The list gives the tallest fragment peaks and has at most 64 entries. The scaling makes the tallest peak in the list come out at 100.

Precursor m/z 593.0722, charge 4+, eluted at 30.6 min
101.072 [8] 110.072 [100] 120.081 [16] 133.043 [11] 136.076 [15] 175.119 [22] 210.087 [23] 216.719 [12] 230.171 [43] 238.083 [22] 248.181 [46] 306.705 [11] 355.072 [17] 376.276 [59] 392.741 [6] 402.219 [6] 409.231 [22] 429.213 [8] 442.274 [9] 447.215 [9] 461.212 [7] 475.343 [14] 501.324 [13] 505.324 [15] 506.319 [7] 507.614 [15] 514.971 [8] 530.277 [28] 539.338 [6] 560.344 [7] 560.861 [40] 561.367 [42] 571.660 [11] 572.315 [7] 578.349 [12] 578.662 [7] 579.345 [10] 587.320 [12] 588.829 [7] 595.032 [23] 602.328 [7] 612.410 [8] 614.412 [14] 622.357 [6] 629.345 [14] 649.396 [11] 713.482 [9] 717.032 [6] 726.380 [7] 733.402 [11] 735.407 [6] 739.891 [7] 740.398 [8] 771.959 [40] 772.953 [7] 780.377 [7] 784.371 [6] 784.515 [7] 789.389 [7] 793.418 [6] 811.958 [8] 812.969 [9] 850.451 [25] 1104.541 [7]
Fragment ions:
175.119  y1+ +R
409.231  y3+ +PH
780.377  y6+ +QQD
501.324  b3+ +(tmt)-SLA
614.412  b4+ +L
713.482  b5+ +V
784.515  b6+ +A
101.072  Imm-Q
110.072  Imm-H
136.076  Imm-Y
230.171  whole tag
Rank 1: (tmt)-SLALVAHTGYLPHQQDPHR
ID confidence: 0.90
Lower-ranked matches: none
Monoisotopic mass: 2368.2603 Da
Precursor error: -0.3 ppm
Intensity explained: 26%
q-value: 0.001
Protein: DmX-like protein 1 (Dmxl1, A0A8I5ZU67)
Position in protein: 324-342
Neutral mass: 2368.260 Da

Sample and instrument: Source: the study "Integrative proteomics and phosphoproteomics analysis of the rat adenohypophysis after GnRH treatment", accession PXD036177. organism=Rattus norvegicus. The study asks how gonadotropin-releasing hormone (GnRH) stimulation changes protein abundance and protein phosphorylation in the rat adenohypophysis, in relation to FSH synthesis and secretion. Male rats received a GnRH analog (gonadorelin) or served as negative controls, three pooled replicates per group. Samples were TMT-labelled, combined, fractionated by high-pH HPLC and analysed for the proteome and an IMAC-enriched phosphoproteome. The sample: material: adenohypophysis; multiplexed conditions: negative control and GnRH (gonadorelin) treated. Protein cleavage by trypsin. Mass spectrometer Q Exactive HF, fragmentation HCD.